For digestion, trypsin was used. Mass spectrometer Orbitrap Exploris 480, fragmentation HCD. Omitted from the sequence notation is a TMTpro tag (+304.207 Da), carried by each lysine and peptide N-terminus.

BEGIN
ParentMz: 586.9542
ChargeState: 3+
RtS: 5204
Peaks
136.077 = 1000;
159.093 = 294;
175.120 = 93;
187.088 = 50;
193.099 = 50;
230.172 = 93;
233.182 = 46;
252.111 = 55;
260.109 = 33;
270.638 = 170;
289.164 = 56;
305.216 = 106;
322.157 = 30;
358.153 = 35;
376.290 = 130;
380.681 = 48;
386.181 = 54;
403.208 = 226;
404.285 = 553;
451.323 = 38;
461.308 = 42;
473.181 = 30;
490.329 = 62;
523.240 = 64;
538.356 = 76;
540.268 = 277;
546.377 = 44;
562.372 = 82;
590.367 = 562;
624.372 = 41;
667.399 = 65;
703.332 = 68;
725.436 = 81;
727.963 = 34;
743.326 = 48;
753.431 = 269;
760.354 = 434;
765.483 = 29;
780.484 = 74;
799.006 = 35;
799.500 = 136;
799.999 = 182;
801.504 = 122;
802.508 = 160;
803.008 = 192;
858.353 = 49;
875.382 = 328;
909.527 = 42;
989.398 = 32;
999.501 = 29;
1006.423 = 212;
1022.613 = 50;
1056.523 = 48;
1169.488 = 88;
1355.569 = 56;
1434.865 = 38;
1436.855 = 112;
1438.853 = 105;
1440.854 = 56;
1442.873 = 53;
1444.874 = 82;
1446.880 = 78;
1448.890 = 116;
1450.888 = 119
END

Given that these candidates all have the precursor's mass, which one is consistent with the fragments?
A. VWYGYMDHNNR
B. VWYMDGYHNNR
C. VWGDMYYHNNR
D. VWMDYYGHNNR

Which one? B, VWYMDGYHNNR. b and y ions with a match: 11 for A, 17 for B, 11 for C and 12 for D.

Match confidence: 99%
Explained peaks:
mz,ion
136.077,Y immonium
159.093,W immonium
175.120,y(1)
252.111,internal HN
270.638,y(4)++
289.164,y(2)
305.216,whole tag
358.153,internal GYH
376.290,a(1)
380.681,y(6)++
386.181,y(3)-NH3
403.208,y(3)
404.285,b(1)
473.181,internal DGYH
523.240,y(4)-NH3
540.268,y(4)
562.372,a(2)
590.367,b(2)
703.332,y(5)
725.436,a(3)
743.326,y(6)-NH3
753.431,b(3)
760.354,y(6)
858.353,y(7)-NH3
875.382,y(7)
989.398,y(8)-NH3
999.501,b(5)
1006.423,y(8)
1056.523,b(6)
1169.488,y(9)
1355.569,y(10)
Probable second peptide in the scan: KLELESK (3+), giving y(1) 451.323, y(2) 538.356, y(3) 667.399, y(4) 780.484, y(5) 909.527, y(6) 1022.613